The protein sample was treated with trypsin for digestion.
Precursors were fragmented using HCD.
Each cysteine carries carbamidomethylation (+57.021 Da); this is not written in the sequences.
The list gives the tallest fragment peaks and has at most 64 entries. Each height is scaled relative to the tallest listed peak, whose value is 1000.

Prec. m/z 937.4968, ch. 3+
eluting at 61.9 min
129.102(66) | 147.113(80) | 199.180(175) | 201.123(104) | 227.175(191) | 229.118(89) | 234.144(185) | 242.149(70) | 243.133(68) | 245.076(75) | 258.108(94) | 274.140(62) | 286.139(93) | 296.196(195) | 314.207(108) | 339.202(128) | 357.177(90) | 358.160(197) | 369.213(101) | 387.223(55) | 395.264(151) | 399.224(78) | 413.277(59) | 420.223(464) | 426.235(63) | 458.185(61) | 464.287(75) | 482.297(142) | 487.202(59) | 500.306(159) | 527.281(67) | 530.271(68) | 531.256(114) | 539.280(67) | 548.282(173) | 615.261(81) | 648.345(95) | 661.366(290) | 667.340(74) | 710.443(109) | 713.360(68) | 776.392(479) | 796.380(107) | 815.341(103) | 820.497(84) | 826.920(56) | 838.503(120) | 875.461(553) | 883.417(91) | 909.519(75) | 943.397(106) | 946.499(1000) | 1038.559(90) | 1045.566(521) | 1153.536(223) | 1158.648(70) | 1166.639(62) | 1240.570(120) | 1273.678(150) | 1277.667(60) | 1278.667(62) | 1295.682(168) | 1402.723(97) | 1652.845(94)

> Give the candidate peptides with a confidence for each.
ILSVSPIQAEQELEDLVAVDLQWSK
How sure: 99%

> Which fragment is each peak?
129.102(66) [y1-H2O] | 147.113(80) [y1] | 199.180(175) [a2] | 201.123(104) [internal-LS] | 227.175(191) [b2] | 229.118(89) [internal-DL] | 234.144(185) [y2] | 242.149(70) [internal-IQ] | 243.133(68) [internal-EL] | 245.076(75) [internal-ED] | 258.108(94) [internal-EQ] | 274.140(62) [internal-SVS] | 286.139(93) [internal-AVD] | 296.196(195) [b3-H2O] | 314.207(108) [b3] | 339.202(128) [internal-PIQ] | 357.177(90) [internal-DLQ] | 358.160(197) [internal-LED] | 369.213(101) [unknown] | 387.223(55) [internal-LSVS] | 395.264(151) [b4-H2O] | 399.224(78) [internal-DLVA] | 413.277(59) [b4] | 420.223(464) [y3] | 426.235(63) [internal-SPIQ] | 458.185(61) [internal-AEQE] | 464.287(75) [unknown] | 482.297(142) [b5-H2O] | 487.202(59) [internal-ELED] | 500.306(159) [b5] | 527.281(67) [unknown] | 530.271(68) [y4-H2O] | 531.256(114) [y4-NH3] | 539.280(67) [internal-PIQAE] | 548.282(173) [y4] | 615.261(81) [unknown] | 648.345(95) [unknown] | 661.366(290) [y5] | 667.340(74) [internal-PIQAEQ] | 710.443(109) [b7] | 713.360(68) [unknown] | 776.392(479) [y6] | 796.380(107) [unknown] | 815.341(103) [unknown] | 820.497(84) [b8-H2O] | 826.920(56) [unknown] | 838.503(120) [b8] | 875.461(553) [y7] | 883.417(91) [unknown] | 909.519(75) [unknown] | 943.397(106) [unknown] | 946.499(1000) [y8] | 1038.559(90) [unknown] | 1045.566(521) [y9] | 1153.536(223) [unknown] | 1158.648(70) [y10] | 1166.639(62) [b11] | 1240.570(120) [unknown] | 1273.678(150) [y11] | 1277.667(60) [b12-H2O] | 1278.667(62) [b12-NH3] | 1295.682(168) [b12] | 1402.723(97) [y12] | 1652.845(94) [b15]

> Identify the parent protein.
Sialate O-acetylesterase (SIAE, Q9HAT2), residues 154 to 178.

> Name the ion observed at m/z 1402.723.
Peak m/z 1402.723 -> y12: the last 12 residues (EDLVAVDLQWSK), charge 1+.